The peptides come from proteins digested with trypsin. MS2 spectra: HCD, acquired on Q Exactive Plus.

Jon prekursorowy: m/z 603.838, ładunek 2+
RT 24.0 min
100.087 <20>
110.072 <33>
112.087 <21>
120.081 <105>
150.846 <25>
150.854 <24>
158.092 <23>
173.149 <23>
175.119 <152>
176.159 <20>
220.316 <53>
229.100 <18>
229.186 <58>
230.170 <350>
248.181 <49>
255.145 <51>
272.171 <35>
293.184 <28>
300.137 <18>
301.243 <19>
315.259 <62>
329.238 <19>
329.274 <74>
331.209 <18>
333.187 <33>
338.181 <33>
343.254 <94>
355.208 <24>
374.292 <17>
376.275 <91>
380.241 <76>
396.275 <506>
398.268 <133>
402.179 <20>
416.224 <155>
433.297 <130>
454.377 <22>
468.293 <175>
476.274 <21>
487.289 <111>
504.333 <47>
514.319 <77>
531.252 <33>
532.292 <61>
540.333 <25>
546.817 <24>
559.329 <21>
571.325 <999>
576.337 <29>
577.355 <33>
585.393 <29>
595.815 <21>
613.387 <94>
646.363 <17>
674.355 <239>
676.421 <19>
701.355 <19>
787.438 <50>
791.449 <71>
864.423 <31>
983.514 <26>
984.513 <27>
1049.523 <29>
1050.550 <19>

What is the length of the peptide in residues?
A total of 9 residues.

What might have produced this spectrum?
(+229.16)-IYAVN(+0.98)GSPR (prob. 0.99)

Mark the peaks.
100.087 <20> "?"
110.072 <33> "?"
112.087 <21> "imm. R-NH3"
120.081 <105> "?"
150.846 <25> "?"
150.854 <24> "?"
158.092 <23> "y1-NH3"
173.149 <23> "?"
175.119 <152> "y1"
176.159 <20> "?"
220.316 <53> "?"
229.100 <18> "?"
229.186 <58> "?"
230.170 <350> "whole tag"
248.181 <49> "?"
255.145 <51> "y2-NH3"
272.171 <35> "y2"
293.184 <28> "?"
300.137 <18> "?"
301.243 <19> "?"
315.259 <62> "a1"
329.238 <19> "?"
329.274 <74> "?"
331.209 <18> "?"
333.187 <33> "?"
338.181 <33> "?"
343.254 <94> "b1"
355.208 <24> "?"
374.292 <17> "?"
376.275 <91> "?"
380.241 <76> "?"
396.275 <506> "?"
398.268 <133> "?"
402.179 <20> "?"
416.224 <155> "y4"
433.297 <130> "?"
454.377 <22> "?"
468.293 <175> "?"
476.274 <21> "?"
487.289 <111> "?"
504.333 <47> "?"
514.319 <77> "?"
531.252 <33> "y5"
532.292 <61> "?"
540.333 <25> "?"
546.817 <24> "?"
559.329 <21> "?"
571.325 <999> "?"
576.337 <29> "?"
577.355 <33> "b3"
585.393 <29> "?"
595.815 <21> "?"
613.387 <94> "?"
646.363 <17> "?"
674.355 <239> "?"
676.421 <19> "b4"
701.355 <19> "y7"
787.438 <50> "?"
791.449 <71> "b5"
864.423 <31> "y8"
983.514 <26> "?"
984.513 <27> "?"
1049.523 <29> "?"
1050.550 <19> "?"